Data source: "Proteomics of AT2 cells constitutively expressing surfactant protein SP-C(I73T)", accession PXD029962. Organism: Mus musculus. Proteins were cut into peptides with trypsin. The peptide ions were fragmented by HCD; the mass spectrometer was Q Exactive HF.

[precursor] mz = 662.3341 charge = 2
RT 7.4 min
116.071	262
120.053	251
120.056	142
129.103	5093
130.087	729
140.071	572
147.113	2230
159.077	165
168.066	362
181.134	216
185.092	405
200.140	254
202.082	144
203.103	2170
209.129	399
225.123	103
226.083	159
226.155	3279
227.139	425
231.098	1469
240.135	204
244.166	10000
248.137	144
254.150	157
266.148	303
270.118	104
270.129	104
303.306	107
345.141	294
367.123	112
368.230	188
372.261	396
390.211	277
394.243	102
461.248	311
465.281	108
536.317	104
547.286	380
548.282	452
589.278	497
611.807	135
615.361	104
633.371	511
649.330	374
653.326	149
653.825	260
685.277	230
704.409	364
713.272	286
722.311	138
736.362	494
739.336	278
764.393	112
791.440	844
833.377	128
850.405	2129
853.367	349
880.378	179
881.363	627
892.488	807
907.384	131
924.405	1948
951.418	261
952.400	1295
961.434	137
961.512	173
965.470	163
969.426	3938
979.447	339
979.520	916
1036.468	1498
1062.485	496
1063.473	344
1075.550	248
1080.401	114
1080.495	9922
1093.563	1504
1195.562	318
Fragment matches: none made
Call: no confident match
Precursor neutral mass: 1322.654 Da